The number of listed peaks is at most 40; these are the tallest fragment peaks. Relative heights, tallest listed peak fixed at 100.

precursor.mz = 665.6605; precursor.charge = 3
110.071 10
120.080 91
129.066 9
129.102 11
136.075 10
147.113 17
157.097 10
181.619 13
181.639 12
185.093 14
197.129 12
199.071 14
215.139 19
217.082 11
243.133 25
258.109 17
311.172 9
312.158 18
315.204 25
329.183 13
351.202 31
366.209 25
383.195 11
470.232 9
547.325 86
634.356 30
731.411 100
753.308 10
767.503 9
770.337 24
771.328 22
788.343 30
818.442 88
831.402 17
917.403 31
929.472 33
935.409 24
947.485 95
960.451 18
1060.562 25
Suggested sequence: QSLASEDGFIESPSPVGFK (99%)
Elemental formula: C89H135N21O31
Calculated monoisotopic mass: 1993.9633 Da
Error: -1.8 ppm
Bond coverage: 10 of 18
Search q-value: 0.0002
Measured neutral mass: 1993.960 Da
Assigned peaks: y1 at 147.11; y3 at 351.20; y5 at 547.33; y6 at 634.36; y7 at 731.41; y7²⁺ at 366.21; y8 at 818.44; y9 at 947.49; y10 at 1060.56; b3 at 329.18; b8 at 788.34; b9 at 935.41; y1-H2O at 129.10; y9-H2O at 929.47; b2-NH3 at 199.07; b3-H2O at 311.17; b3-NH3 at 312.16; b4-NH3 at 383.20; b8-H2O at 770.34; b9-H2O at 917.40; int VG at 157.10; int SP at 185.09; int PV at 197.13; int IE-CO at 215.14; int SE at 217.08; int IE at 243.13; imm(F) at 120.08

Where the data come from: The sample originates from Arabidopsis thaliana. The sample: genotype: DCS3 overexpression (HA tag); treatment: immunoprecipitation bait DCS3 (HA tag). enzyme=trypsin. Instrument: Orbitrap Fusion (fragmentation by HCD).